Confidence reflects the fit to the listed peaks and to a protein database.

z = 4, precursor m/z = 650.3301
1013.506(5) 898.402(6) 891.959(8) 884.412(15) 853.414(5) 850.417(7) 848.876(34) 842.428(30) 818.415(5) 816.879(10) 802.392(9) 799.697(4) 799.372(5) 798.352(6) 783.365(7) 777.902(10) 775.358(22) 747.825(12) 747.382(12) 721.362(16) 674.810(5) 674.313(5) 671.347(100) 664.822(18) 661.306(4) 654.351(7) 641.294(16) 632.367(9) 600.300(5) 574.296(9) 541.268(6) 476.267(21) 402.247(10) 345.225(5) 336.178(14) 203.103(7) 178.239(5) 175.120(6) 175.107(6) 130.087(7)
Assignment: TKEPGSLGEPLYEDVQ[+0.9840]TVLAEHGK
Estimated confidence: tentative, 45%
Other candidates: TKEPGSLGEPLYEDVQTVLAEHGK selected as M+1 - speculative, 5%
Fragment matches under the best match:
  130.087 y(1)-NH3
  541.268 y(5)
  600.300 b(6)
  654.351 y(6)
  747.382 y(21)^3
  799.372 b(15)-H2O^2
  850.417 y(15)^2

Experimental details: The biological source of the sample is Moorella thermoacetica ATCC 39073. Experimental condition: strain: ATCC 39073. Cleavage enzyme: trypsin. The instrument in this experiment was Orbitrap Fusion Lumos; ions were fragmented by HCD.